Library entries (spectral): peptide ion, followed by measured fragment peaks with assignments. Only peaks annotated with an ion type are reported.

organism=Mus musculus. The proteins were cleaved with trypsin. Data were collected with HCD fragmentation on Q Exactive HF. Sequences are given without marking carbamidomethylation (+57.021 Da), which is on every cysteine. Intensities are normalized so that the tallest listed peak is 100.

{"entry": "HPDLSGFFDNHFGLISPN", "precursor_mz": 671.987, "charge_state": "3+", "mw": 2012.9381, "msms": [[157.098, 7, "int(SP-CO)"], [185.093, 7, "int(SP)"], [213.087, 21, "y2-NH3"], [230.114, 100, "y2"], [235.119, 28, "b2"], [300.118, 2, "y3-NH3"], [317.146, 19, "y3"], [332.137, 9, "b3-H2O"], [625.272, 7, "b11-H2O^2+"], [634.281, 7, "b11^2+"], [634.780, 7, "b11^2+ M+1"], [698.806, 4, "b12-H2O^2+"], [699.305, 8, "b12-NH3^2+"], [707.818, 4, "b12^2+"], [708.318, 4, "b12^2+ M+1"], [727.319, 15, "b13-H2O^2+"], [727.815, 16, "b13-NH3^2+"], [736.324, 18, "b13^2+"], [754.353, 2, "b7"], [783.865, 8, "b14-H2O^2+"], [784.361, 9, "b14-NH3^2+"], [792.867, 15, "b14^2+"], [883.920, 4, "b16-H2O^2+"], [884.424, 5, "b16-H2O^2+ M+1"], [998.437, 4, "b9-H2O"], [1016.446, 5, "b9"], [1112.475, 5, "b10-H2O"], [1130.494, 10, "b10"], [1250.534, 2, "b11-NH3"]]}
Reliability: almost certain

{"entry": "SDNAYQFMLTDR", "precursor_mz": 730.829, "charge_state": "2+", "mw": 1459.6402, "msms": [[101.072, 22, "immonium Q"], [120.082, 70, "immonium F"], [136.076, 56, "immonium Y"], [175.120, 64, "y1"], [186.089, 16, "int(NA)"], [203.067, 28, "b2"], [317.111, 20, "b3"], [388.147, 25, "b4"], [635.318, 24, "y5"], [782.392, 64, "y6"], [910.443, 63, "y7"], [1073.508, 100, "y8"]]}
Reliability: almost certain

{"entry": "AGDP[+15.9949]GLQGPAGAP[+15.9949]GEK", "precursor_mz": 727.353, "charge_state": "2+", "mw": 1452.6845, "msms": [[101.072, 5, "a2"], [127.087, 5, "int(GP-CO)"], [129.066, 7, "b2"], [129.103, 6, "y1-H2O"], [130.086, 2, "y1-NH3"], [143.083, 5, "int(P[+15.9949]G-CO)"], [147.113, 7, "y1"], [155.082, 2, "int(GP)"], [171.077, 28, "int(P[+15.9949]G)"], [242.151, 4, "int(LQ)"], [244.093, 11, "b3"], [276.157, 2, "y2"], [284.162, 22, "int(P[+15.9949]GL)"], [286.105, 8, "int(GDP[+15.9949])"], [300.120, 9, "int(P[+15.9949]GE)"], [333.179, 5, "y3"], [412.221, 29, "int(P[+15.9949]GLQ)"], [414.161, 15, "b5"], [428.216, 6, "y4-H2O"], [446.226, 95, "y4"], [455.227, 2, "y10-H2O^2+"], [469.244, 2, "int(P[+15.9949]GLQG)"], [517.260, 9, "y5"], [527.246, 38, "b6"], [574.284, 19, "y6"], [596.799, 3, "y13-H2O^2+"], [597.296, 11, "y13-NH3^2+"], [605.808, 83, "y13^2+"], [645.322, 4, "y7"], [655.307, 26, "b7"], [712.327, 7, "b8"], [718.341, 4, "precursor-H2O^2+"], [742.375, 37, "y8"], [781.380, 2, "y9-H2O"], [799.396, 100, "y9"], [909.449, 10, "y10-H2O"], [910.430, 38, "y10-NH3"], [927.457, 32, "y10"], [1008.473, 5, "b12"], [1040.549, 8, "y11"], [1097.565, 10, "y12"], [1210.609, 9, "y13"]]}
Reliability: highly likely